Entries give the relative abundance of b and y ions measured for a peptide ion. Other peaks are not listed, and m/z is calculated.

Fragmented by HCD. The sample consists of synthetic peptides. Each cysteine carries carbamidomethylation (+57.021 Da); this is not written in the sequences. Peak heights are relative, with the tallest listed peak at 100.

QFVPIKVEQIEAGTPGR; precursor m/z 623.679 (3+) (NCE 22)
mz: 175.119, y: 3, ion: y(1)
mz: 276.134, y: 20, ion: b(2)
mz: 329.193, y: 15, ion: y(3)
mz: 344.175, y: 2, ion: y(7)(2+)
mz: 375.203, y: 25, ion: b(3)
mz: 400.717, y: 3, ion: y(8)(2+)
mz: 430.241, y: 5, ion: y(4)
mz: 464.746, y: 2, ion: y(9)(2+)
mz: 487.262, y: 36, ion: y(5)
mz: 529.267, y: 2, ion: y(10)(2+)
mz: 535.306, y: 3, ion: b(9)(2+)
mz: 558.299, y: 44, ion: y(6)
mz: 591.848, y: 5, ion: b(10)(2+)
mz: 642.849, y: 3, ion: y(12)(2+)
mz: 656.369, y: 5, ion: b(11)(2+)
mz: 687.342, y: 37, ion: y(7)
mz: 691.888, y: 2, ion: b(12)(2+)
mz: 747.917, y: 100, ion: y(14)(2+)
mz: 797.452, y: 37, ion: y(15)(2+)
mz: 800.426, y: 8, ion: y(8)
mz: 870.986, y: 5, ion: y(16)(2+)
mz: 928.485, y: 3, ion: y(9)
mz: 1057.527, y: 2, ion: y(10)
mz: 1156.596, y: 2, ion: y(11)
mz: 1182.688, y: 2, ion: b(10)

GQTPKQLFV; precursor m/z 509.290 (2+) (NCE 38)
mz: 118.086, y: 49, ion: y(1)
mz: 186.087, y: 100, ion: b(2)
mz: 265.155, y: 48, ion: y(2)
mz: 287.135, y: 22, ion: b(3)
mz: 366.226, y: 2, ion: y(6)(2+)
mz: 506.297, y: 3, ion: y(4)
mz: 512.283, y: 8, ion: b(5)
mz: 634.392, y: 8, ion: y(5)
mz: 640.341, y: 62, ion: b(6)
mz: 731.445, y: 13, ion: y(6)
mz: 753.425, y: 38, ion: b(7)
mz: 832.493, y: 4, ion: y(7)
mz: 900.494, y: 2, ion: b(8)

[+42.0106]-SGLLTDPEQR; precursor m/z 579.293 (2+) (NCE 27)
mz: 175.119, y: 4, ion: y(1)
mz: 187.071, y: 1, ion: b(2)
mz: 300.155, y: 100, ion: b(3)
mz: 303.178, y: 5, ion: y(2)
mz: 413.239, y: 36, ion: b(4)
mz: 429.719, y: 9, ion: y(7)(2+)
mz: 486.261, y: 1, ion: y(8)(2+)
mz: 514.287, y: 13, ion: b(5)
mz: 514.772, y: 2, ion: y(9)(2+)
mz: 529.273, y: 72, ion: y(4)
mz: 644.300, y: 34, ion: y(5)
mz: 745.348, y: 85, ion: y(6)
mz: 858.432, y: 50, ion: y(7)

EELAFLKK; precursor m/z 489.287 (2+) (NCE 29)
mz: 147.113, y: 19, ion: y(1)
mz: 259.092, y: 38, ion: b(2)
mz: 275.208, y: 28, ion: y(2)
mz: 303.702, y: 4, ion: y(5)(2+)
mz: 360.244, y: 16, ion: y(6)(2+)
mz: 372.177, y: 6, ion: b(3)
mz: 388.292, y: 25, ion: y(3)
mz: 424.766, y: 3, ion: y(7)(2+)
mz: 443.214, y: 3, ion: b(4)
mz: 535.360, y: 52, ion: y(4)
mz: 590.282, y: 3, ion: b(5)
mz: 606.397, y: 100, ion: y(5)
mz: 719.481, y: 56, ion: y(6)
mz: 831.461, y: 4, ion: b(7)
mz: 848.524, y: 6, ion: y(7)

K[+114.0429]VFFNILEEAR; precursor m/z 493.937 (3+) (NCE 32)
mz: 175.119, y: 9, ion: y(1)
mz: 246.156, y: 29, ion: y(2)
mz: 309.166, y: 3, ion: y(5)(2+)
mz: 342.214, y: 8, ion: b(2)
mz: 375.199, y: 26, ion: y(3)
mz: 489.282, y: 14, ion: b(3)
mz: 504.241, y: 100, ion: y(4)
mz: 617.325, y: 94, ion: y(5)
mz: 619.332, y: 3, ion: y(10)(2+)
mz: 636.350, y: 13, ion: b(4)
mz: 730.409, y: 9, ion: y(6)
mz: 750.393, y: 53, ion: b(5)
mz: 844.452, y: 4, ion: y(7)
mz: 863.477, y: 26, ion: b(6)

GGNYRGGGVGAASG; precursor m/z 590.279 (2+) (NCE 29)
mz: 115.050, y: 2, ion: b(2)
mz: 163.071, y: 96, ion: y(2)
mz: 229.093, y: 6, ion: b(3)
mz: 234.108, y: 35, ion: y(3)
mz: 305.146, y: 3, ion: y(4)
mz: 362.167, y: 10, ion: y(5)
mz: 409.699, y: 4, ion: b(9)(2+)
mz: 438.210, y: 20, ion: b(10)(2+)
mz: 461.235, y: 2, ion: y(6)
mz: 473.728, y: 72, ion: b(11)(2+)
mz: 509.247, y: 39, ion: b(12)(2+)
mz: 548.258, y: 13, ion: b(5)
mz: 552.763, y: 25, ion: b(13)(2+)
mz: 605.279, y: 4, ion: b(6)
mz: 662.300, y: 7, ion: b(7)
mz: 719.322, y: 10, ion: b(8)
mz: 788.401, y: 5, ion: y(10)
mz: 818.390, y: 49, ion: b(9)
mz: 875.412, y: 38, ion: b(10)
mz: 946.449, y: 100, ion: b(11)
mz: 951.464, y: 3, ion: y(11)
mz: 1017.486, y: 75, ion: b(12)